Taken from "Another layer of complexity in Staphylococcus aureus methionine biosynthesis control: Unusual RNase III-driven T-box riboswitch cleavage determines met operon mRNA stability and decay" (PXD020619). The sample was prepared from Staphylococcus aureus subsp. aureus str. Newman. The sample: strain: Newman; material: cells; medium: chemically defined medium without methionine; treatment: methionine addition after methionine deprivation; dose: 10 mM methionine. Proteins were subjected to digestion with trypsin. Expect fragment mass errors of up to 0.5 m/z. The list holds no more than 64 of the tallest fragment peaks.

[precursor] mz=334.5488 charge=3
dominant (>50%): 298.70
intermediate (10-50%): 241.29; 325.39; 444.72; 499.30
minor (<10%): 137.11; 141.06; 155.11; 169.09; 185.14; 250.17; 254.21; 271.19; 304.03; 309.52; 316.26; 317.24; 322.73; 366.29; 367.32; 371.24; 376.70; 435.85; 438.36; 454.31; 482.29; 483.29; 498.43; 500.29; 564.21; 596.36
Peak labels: 254.21 is y2; 367.32 is y3; 438.36 is y4; 444.72 is y8++; 250.17 is b2
Best match: IK(+8)ANEALVK(+8)
Estimated probability: 0.90
Modified residues: a heavy SILAC label on K2 and a heavy SILAC label on K9
Chemical formula: C32[13C]12H80N8[15N]4O13
Matched intensity: 12%
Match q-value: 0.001
Organism: Staphylococcus aureus
Neutral mass: 1000.625 Da
Order not fixed by the main ion series: A3-E5, V8-K9